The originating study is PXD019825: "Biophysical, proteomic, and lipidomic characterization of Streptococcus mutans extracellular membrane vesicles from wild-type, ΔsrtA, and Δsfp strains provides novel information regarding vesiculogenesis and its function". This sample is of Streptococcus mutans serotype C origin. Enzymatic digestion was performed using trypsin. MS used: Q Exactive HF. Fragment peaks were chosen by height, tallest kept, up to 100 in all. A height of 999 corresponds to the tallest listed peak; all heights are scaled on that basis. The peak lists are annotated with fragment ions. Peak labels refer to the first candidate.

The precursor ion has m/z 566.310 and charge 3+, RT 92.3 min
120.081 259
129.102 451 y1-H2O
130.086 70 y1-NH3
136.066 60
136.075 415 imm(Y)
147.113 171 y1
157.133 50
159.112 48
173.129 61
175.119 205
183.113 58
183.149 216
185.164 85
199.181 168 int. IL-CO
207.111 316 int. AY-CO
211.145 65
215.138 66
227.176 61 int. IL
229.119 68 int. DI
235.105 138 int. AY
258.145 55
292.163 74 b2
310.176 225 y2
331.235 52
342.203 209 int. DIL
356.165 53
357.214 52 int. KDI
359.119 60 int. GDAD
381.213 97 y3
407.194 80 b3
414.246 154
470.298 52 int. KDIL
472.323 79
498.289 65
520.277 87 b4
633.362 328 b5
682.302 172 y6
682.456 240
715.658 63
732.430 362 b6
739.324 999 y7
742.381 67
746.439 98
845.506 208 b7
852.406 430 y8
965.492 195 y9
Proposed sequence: YKDILVLLGDADAYK, near certain, 99%
Formula: C79H125N17O24
Intensity explained: 72%
Bonds covered: 11 of 14
Protein: ATP-dependent helicase/deoxyribonuclease subunit B (rexB, Q8DT75)
Residues: 325-339
Protein's organism: Streptococcus mutans